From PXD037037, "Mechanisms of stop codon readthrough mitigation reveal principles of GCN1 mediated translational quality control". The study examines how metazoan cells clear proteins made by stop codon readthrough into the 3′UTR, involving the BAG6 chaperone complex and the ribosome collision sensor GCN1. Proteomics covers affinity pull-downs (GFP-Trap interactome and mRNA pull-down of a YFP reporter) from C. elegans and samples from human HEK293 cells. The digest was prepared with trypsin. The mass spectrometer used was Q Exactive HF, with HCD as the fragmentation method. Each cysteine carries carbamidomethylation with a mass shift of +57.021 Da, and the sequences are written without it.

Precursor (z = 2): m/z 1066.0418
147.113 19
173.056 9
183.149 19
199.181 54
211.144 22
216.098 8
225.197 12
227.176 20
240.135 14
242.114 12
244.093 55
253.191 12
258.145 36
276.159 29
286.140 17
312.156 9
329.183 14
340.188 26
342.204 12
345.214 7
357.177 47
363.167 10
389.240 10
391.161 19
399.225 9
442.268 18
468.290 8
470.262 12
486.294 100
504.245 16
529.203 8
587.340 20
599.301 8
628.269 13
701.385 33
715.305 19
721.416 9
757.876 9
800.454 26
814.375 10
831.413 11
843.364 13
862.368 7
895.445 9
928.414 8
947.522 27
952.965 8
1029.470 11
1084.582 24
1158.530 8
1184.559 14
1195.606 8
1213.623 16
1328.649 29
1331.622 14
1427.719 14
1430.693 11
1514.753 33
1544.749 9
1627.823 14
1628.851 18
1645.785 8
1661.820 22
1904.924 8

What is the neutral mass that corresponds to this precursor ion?
First m/z − 1.00728, then × 2: 2130.069 Da.

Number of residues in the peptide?
19 residues.

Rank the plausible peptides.
LLDGAFSVDEHFVNTPLEK (99%)

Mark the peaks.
{"y1": 147.113, "int. DG": 173.056, "int. PL-CO": 183.149, "a2": 199.181, "int. PL": 211.144, "int. NT": 216.098, "b2": 227.176, "int. DGA": 244.093, "y2-H2O": 258.145, "y2": 276.159, "int. LDG": 286.140, "int. PLE": 340.188, "b3": 342.204, "int. LDGA": 357.177, "int. GAFS": 363.167, "y3": 389.240, "int. DGAF": 391.161, "b4": 399.225, "a5": 442.268, "b5": 470.262, "y4": 486.294, "int. DEHF": 529.203, "y5": 587.340, "y6": 701.385, "y13++": 757.876, "y7": 800.454, "y14++": 831.413, "y16++": 895.445, "y8": 947.522, "y17++": 952.965, "y9": 1084.582, "b11": 1184.559, "y10-H2O": 1195.606, "y10": 1213.623, "y11": 1328.649, "b12": 1331.622, "y12": 1427.719, "b13": 1430.693, "y13": 1514.753, "b14": 1544.749, "b15": 1645.785, "y14": 1661.820}